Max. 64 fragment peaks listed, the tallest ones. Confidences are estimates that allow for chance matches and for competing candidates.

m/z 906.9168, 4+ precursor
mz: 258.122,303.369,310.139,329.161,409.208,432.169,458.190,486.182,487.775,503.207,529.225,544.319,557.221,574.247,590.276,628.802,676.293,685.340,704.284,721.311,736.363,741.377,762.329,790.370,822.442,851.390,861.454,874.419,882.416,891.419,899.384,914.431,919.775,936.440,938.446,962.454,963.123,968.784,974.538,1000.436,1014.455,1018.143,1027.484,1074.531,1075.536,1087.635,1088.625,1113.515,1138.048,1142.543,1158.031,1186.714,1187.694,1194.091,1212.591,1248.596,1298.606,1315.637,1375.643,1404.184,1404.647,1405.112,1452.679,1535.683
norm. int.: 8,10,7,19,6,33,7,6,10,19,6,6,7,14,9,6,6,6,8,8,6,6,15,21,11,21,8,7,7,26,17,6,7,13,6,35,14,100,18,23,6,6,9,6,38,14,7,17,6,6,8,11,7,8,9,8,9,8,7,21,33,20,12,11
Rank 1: NMWAAFPPDVGGNVDYKNIC[Carbamidomethyl]YVITHGDAKDQE
ID confidence: 0.90
Runners-up: none
Mods: carbamidomethylation on C20; Elemental formula: C160H234N42O51S2; Calculated monoisotopic mass: 3623.6450 Da; Error: -1.9 ppm; Matched intensity: 45%; Cleavages seen: 15 of 31; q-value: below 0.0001; Protein's organism: Homo sapiens; Neutral mass: 3623.638 Da; Stretches of unproven order: N1-W3, P8-V10, G11-D15, Y16-I19, G26-D27, A28-E32
Fragment ions: internal WA (258.122); internal PPD (310.139); internal WAA (329.161); internal PPDV (409.208); b3 (432.169); b4-NH3 (486.182); b4 (503.207); b5-NH3 (557.221); b5 (574.247); y5 (590.276); b6-NH3 (704.284); b6 (721.311); y7 (762.329); y8 (899.384); y25+++ (936.440); y26+++ (968.784); y9 (1000.436); y17++ (1027.484); y10 (1113.515); y11 (1212.591); y22++ (1248.596); y12 (1375.643); y26++ (1452.679); y13 (1535.683)

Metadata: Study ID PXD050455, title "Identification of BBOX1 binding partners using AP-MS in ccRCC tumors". Organism of origin: Homo sapiens. Recorded for this sample: material: cell-derived xenograft tumor; extract: HA-agarose immunoprecipitate, tryptic digest. Proteins were proteolysed with trypsin. Acquisition: HCD on Q Exactive HF.